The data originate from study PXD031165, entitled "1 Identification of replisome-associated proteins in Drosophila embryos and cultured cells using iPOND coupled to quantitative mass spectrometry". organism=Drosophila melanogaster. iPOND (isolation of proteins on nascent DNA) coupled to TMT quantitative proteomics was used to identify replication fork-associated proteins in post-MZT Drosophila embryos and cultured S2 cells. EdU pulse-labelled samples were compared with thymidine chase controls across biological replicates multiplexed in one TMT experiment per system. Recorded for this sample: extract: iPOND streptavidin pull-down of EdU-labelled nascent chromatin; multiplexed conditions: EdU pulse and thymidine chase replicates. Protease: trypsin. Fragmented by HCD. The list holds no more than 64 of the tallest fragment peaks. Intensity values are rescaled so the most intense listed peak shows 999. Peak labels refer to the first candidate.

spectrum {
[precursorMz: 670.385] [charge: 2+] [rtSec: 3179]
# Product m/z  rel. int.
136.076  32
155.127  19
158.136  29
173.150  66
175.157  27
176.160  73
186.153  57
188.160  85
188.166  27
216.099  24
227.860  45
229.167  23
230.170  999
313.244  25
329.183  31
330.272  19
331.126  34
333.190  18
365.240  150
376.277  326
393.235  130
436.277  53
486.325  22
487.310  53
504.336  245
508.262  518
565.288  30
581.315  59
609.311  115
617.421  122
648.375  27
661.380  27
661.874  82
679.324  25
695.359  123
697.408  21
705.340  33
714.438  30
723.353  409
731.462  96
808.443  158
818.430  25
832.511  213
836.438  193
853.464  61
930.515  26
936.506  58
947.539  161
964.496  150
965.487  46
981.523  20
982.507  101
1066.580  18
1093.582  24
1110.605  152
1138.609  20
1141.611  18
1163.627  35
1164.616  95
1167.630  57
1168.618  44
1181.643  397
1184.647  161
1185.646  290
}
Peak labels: 376.277 [y1], 504.336 [y2], 617.421 [y3], 731.462 [y4], 832.511 [y5], 947.539 [y6], 393.235 [b1], 508.262 [b2], 609.311 [b3], 723.353 [b4], 836.438 [b5], 964.496 [b6], 486.325 [y2-H2O], 487.310 [y2-NH3], 714.438 [y4-NH3], 930.515 [y6-NH3], 705.340 [b4-H2O], 818.430 [b5-H2O], 365.240 [a1], 581.315 [a3], 695.359 [a4], 808.443 [a5], 936.506 [a6], 661.380 [precursor-H2O^2], 661.874 [precursor-NH3^2], 216.099 [internal TN], 329.183 [internal TNL], 331.126 [internal DTN], 136.076 [immonium Y], 230.170 [tag ion]
Peptide: (tmt)-YDTNLQK(tmt) (firm)
Modified residues: a TMT 6/10/11-plex tag on the N-terminus and a TMT 6/10/11-plex tag on K7
Molecular formula: C54[13C]8H100N12[15N]2O18
Bonds covered: 6 of 6
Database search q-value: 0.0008
Source protein: GM08665p (l(2)k14505, Q8T3M6)
Protein positions: 160-166
Organism: Drosophila melanogaster